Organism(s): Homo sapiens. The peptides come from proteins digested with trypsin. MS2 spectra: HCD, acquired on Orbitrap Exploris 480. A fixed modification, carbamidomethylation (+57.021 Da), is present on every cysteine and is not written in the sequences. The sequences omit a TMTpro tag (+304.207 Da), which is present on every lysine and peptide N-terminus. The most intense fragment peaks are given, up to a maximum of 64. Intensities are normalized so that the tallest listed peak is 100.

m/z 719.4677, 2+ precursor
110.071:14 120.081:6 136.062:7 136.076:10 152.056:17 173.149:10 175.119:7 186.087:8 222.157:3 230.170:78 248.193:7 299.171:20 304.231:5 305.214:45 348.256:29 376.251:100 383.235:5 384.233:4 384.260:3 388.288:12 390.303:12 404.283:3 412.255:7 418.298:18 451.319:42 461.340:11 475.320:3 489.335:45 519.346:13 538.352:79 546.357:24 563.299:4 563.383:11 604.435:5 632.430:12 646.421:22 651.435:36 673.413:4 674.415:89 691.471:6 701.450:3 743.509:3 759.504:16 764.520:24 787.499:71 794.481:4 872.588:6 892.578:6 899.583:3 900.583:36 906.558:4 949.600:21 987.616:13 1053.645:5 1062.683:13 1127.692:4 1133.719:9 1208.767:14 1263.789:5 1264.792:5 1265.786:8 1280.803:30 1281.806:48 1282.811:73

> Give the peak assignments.
451.319 y1 +K; 538.352 y2 +S; 651.435 y3 +I; 764.520 y4 +L; 892.578 y5 +Q; 949.600 y6 +G; 1062.683 y7 +L; 376.251 b1 +A; 489.335 b2 +L; 546.357 b3 +G; 674.415 b4 +Q; 787.499 b5 +L; 900.583 b6 +I; 987.616 b7 +S; 348.256 a1; 461.340 a2; 646.421 a4; 759.504 a5; 872.588 a6; 186.087 int GQ; 299.171 int LGQ; 412.255 int LGQL; 305.214 tag ion

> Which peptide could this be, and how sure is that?
  ALGQLISK - near certain

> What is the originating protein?
GPI-anchor transamidase component PIGT (PIGT, Q969N2), residues 72 to 79.

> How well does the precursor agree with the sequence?
That is an error of -0.2 ppm, since the calculated m/z is 719.4679.

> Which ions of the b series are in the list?
b1, b2, b3, b4, b5, b6 and b7.

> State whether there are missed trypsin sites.
No, none.